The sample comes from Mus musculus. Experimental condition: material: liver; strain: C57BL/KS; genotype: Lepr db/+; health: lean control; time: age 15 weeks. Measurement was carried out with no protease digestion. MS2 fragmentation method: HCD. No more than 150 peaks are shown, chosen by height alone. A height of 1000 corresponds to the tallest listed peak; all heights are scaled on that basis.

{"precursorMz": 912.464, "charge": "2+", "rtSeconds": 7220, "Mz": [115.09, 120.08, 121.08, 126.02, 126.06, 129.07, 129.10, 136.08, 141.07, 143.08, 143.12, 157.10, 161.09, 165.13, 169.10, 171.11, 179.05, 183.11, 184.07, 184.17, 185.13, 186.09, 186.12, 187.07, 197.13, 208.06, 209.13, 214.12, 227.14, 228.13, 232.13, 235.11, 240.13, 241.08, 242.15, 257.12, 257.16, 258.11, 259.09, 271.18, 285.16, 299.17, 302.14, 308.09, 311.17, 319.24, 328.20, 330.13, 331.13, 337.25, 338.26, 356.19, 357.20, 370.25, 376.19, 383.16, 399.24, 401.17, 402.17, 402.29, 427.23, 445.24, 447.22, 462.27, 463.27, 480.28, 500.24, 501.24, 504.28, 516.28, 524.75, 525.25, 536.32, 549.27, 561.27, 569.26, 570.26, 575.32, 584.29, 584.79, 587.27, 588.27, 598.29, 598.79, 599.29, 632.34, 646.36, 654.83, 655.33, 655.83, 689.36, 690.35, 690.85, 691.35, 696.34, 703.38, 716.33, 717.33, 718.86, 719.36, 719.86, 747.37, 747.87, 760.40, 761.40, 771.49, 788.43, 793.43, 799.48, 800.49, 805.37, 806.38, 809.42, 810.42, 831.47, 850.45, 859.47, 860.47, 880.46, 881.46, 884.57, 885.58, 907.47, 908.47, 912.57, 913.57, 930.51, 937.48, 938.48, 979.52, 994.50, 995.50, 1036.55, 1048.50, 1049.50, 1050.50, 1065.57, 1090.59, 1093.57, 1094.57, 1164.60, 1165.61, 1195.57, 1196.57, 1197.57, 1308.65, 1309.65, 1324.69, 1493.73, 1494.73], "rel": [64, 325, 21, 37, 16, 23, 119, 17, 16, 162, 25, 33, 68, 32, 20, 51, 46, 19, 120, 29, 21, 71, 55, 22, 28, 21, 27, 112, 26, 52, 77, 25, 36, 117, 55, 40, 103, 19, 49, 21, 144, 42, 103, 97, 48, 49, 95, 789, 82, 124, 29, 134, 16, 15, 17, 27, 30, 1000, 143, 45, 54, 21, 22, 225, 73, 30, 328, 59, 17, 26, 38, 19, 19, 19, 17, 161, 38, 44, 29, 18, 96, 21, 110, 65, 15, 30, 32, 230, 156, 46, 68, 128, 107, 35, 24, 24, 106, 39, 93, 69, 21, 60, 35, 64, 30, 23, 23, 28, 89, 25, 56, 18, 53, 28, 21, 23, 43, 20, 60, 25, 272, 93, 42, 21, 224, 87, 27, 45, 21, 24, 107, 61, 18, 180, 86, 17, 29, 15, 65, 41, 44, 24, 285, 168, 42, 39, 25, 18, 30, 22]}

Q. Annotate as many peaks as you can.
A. 120.08 is imm F | 121.08 is imm F 13C | 129.07 is internal-AG | 129.10 is internal-GV-CO | 143.08 is y2-H2O | 143.12 is internal-AV-CO | 157.10 is internal-GV | 161.09 is y2 | 171.11 is internal-AV | 185.13 is internal-LA | 186.09 is internal-AGG | 187.07 is internal-DA | 214.12 is y3-H2O | 228.13 is internal-GVA | 232.13 is y3 | 235.11 is internal-SF | 241.08 is b2-H2O | 242.15 is internal-AAV | 258.11 is internal-DAA | 259.09 is b2 | 285.16 is internal-AGGV | 299.17 is internal-LAGG | 302.14 is a3 | 330.13 is b3 | 331.13 is b3 13C | 376.19 is internal-DFL | 383.16 is b4-H2O | 401.17 is b4 | 402.17 is b4 13C | 445.24 is y6 | 447.22 is internal-DFLA | 500.24 is b5 | 501.24 is b5 13C | 504.28 is internal-KDFL | 516.28 is y7 | 524.75 is b10++ | 525.25 is b10++ 13C | 569.26 is b6-H2O | 570.26 is b6-H2O 13C | 587.27 is b6 | 588.27 is b6 13C | 598.29 is b11++ | 598.79 is b11++ 13C | 599.29 is b11++ 13C2 | 654.83 is b12++ | 655.33 is b12++ 13C | 655.83 is b12++ 13C2 | 690.35 is b13++ | 690.85 is b13++ 13C | 691.35 is b13++ 13C2 | 703.38 is y15-H2O++ | 716.33 is b7-H2O | 717.33 is b7-H2O 13C | 718.86 is b14++ | 719.36 is b14++ 13C | 719.86 is b14++ 13C2 | 747.37 is b15++ | 747.87 is b15++ 13C | 805.37 is b8 | 806.38 is b8 13C | 1048.50 is b10 | 1049.50 is b10 13C | 1050.50 is b10 13C2 | 1090.59 is y12 | 1195.57 is b11 | 1196.57 is b11 13C | 1197.57 is b11 13C2 | 1308.65 is b12 | 1309.65 is b12 13C | 1324.69 is y14 | 1493.73 is b15 | 1494.73 is b15 13C

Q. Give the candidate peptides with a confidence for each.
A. (+42.01)-TDAAVSFAKDFLAGGVAAA - very high, 99%

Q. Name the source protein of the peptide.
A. ADP/ATP translocase 2 (Slc25a5, P51881), residues 2 to 20.

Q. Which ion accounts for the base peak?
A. The peak at m/z 401.17 is the ion b4, which here means the first 4 residues (TDAA), charge 1+.